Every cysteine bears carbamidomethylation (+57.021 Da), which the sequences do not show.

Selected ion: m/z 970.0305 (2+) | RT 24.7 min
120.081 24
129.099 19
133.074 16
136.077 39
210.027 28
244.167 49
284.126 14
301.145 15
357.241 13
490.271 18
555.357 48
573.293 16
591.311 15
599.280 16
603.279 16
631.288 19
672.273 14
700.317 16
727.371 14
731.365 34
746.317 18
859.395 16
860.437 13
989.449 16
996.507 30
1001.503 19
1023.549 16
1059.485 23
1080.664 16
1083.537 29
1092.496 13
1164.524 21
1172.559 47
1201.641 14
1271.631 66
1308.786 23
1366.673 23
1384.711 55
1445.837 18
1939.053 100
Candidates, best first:
* SGVSYHDLEAIVLPTLPK: 99%
Modified residues: none
Molecular formula: C89H143N21O27
Calculated monoisotopic mass: 1938.0462 Da
Error: +0.1 ppm
Explained intensity: 53%
Bond coverage: 9 of 17
Residues whose order the peaks leave open: S1-Y5, E9-A10, P14-L16, P17-K18
Peaks accounted for: 136.077 [Imm-Y] | 244.167 [y2] | 555.357 [y5] | 631.288 [b6] | 746.317 [b7] | 859.395 [b8] | 1059.485 [b10] | 1080.664 [y10] | 1172.559 [b11] | 1271.631 [b12] | 1308.786 [y12] | 1384.711 [b13] | 1445.837 [y13] | 1939.053 [p]

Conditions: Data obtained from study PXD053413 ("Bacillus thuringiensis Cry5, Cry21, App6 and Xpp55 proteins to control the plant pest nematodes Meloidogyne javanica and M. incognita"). The analysed material came from Bacillus thuringiensis. Digestion: trypsin. Data were collected on TripleTOF 6600.